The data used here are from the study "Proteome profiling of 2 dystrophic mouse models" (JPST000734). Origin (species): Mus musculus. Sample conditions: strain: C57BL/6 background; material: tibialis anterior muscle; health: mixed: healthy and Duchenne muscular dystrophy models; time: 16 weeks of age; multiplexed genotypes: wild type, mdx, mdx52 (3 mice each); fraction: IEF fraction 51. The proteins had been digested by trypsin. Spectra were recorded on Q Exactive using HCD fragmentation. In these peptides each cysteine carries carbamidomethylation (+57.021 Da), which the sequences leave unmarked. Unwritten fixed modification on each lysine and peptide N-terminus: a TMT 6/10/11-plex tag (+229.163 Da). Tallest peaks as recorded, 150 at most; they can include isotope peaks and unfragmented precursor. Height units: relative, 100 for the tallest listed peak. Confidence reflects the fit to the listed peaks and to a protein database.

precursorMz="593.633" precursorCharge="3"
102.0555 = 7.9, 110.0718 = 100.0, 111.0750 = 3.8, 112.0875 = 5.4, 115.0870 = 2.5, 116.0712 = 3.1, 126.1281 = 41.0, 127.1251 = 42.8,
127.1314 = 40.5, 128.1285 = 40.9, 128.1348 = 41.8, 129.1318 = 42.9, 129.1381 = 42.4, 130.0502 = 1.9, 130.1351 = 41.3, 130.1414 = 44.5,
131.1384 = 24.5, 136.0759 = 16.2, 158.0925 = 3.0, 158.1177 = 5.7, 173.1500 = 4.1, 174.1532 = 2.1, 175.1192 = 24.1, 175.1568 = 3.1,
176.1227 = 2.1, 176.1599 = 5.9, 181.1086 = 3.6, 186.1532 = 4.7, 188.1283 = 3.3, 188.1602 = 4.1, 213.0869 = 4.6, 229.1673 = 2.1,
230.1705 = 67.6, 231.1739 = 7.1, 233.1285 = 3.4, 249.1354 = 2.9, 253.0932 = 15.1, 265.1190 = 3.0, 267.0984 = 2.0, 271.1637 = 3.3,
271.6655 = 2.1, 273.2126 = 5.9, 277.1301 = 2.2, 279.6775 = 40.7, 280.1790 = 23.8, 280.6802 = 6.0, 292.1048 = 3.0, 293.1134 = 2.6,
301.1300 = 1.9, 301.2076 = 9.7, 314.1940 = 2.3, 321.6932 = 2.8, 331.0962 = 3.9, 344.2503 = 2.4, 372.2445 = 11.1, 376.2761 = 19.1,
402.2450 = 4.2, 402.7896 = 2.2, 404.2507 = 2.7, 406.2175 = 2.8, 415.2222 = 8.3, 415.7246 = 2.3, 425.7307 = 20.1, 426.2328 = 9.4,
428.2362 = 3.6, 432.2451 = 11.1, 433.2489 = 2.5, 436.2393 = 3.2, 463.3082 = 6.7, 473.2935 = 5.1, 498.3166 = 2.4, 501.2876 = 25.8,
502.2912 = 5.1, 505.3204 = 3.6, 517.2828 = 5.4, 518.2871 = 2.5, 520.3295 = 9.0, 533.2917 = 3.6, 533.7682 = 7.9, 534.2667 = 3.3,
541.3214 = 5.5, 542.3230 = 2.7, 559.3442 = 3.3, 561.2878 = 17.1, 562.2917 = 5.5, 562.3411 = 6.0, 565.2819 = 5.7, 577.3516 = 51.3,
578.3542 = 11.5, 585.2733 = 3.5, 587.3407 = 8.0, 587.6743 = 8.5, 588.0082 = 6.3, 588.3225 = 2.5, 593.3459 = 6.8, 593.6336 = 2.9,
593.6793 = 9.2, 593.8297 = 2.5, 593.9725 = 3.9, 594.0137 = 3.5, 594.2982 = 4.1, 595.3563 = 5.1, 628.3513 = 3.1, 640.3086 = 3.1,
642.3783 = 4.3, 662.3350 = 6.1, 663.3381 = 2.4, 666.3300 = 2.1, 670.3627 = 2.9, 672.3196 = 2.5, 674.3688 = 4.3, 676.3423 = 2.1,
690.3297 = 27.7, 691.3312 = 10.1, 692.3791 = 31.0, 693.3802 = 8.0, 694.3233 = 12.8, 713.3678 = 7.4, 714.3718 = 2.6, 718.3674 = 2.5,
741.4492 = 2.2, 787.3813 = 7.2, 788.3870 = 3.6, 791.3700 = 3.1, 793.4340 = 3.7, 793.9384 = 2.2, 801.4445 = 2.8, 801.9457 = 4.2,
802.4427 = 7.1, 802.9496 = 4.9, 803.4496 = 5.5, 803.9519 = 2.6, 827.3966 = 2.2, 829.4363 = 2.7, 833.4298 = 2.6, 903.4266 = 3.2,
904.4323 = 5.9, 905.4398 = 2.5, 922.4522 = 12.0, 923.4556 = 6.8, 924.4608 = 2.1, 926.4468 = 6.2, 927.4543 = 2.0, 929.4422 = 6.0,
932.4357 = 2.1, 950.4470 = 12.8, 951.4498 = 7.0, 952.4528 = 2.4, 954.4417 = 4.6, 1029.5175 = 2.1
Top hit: W[Oxidation]EEPYHDGGSK
Confidence: 0.90
PTMs: oxidation on W1; Monoisotopic mass: 1777.8677 Da; Bond coverage: 10 of 10; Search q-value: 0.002; Measured neutral mass: 1777.877 Da
Marked peaks: {"376.28": "y1", "463.31": "y2", "520.33": "y3", "577.35": "y4", "692.38": "y5", "829.44": "y6", "415.22": "y6^2+", "432.25": "b1", "561.29": "b2", "690.33": "b3", "787.38": "b4", "950.45": "b5", "559.34": "y4-H2O", "674.37": "y5-H2O", "406.22": "y6-H2O^2+", "672.32": "b3-H2O", "932.44": "b5-H2O", "404.25": "a1", "533.29": "a2", "662.34": "a3", "922.45": "a5", "593.63": "prec^3+", "253.09": "int HD", "301.13": "int YH", "102.06": "imm E", "110.07": "imm H", "136.08": "imm Y", "230.17": "cleaved tag", "126.13": "reporter ion", "127.13": "reporter ion", "127.13": "reporter ion", "128.13": "reporter ion", "128.13": "reporter ion", "129.13": "reporter ion", "129.14": "reporter ion", "130.14": "reporter ion", "130.14": "reporter ion", "131.14": "reporter ion", "111.08": "imm H M+1", "231.17": "cleaved tag M+1", "415.72": "y6^2+ M+1", "433.25": "b1 M+1", "562.29": "b2 M+1", "578.35": "y4 M+1", "593.97": "prec^3+ M+1", "663.34": "a3 M+1", "691.33": "b3 M+1", "693.38": "y5 M+1", "788.39": "b4 M+1", "923.46": "a5 M+1", "924.46": "a5 M+2", "951.45": "b5 M+1", "952.45": "b5 M+2"}